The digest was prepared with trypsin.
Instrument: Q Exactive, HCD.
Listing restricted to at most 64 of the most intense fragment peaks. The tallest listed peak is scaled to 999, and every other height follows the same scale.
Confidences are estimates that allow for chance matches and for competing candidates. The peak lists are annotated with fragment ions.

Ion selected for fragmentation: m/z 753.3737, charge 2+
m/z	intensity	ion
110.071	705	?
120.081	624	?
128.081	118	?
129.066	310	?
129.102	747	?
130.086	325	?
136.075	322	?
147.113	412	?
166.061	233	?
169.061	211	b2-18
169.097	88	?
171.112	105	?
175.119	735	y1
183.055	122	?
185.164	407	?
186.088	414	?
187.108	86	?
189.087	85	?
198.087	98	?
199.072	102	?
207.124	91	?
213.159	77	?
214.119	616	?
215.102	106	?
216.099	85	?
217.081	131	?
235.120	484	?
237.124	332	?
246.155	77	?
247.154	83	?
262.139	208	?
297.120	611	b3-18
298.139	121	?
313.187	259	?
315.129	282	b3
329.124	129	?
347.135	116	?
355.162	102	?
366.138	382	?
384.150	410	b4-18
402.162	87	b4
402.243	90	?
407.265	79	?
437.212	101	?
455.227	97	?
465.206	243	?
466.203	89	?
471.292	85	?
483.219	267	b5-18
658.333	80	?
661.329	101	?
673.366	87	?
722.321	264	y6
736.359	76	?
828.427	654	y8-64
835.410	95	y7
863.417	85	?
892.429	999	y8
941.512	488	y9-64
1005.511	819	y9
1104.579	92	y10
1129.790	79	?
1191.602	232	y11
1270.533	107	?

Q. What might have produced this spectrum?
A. EGQSVIGLQM(+15.99)GTNR
Posterior probability: 99%
Could also be: none

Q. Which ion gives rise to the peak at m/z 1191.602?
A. The annotation at m/z 1191.602 is y11, which stands for the last 11 residues (SVIGLQMGTNR), charge 1+.

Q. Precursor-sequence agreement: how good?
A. Calc. m/z 753.3725, error +1.6 ppm.

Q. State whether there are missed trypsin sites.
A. No.

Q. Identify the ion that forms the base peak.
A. At m/z 892.429 the ion is y8, which denotes the last 8 residues (GLQMGTNR), charge 1+.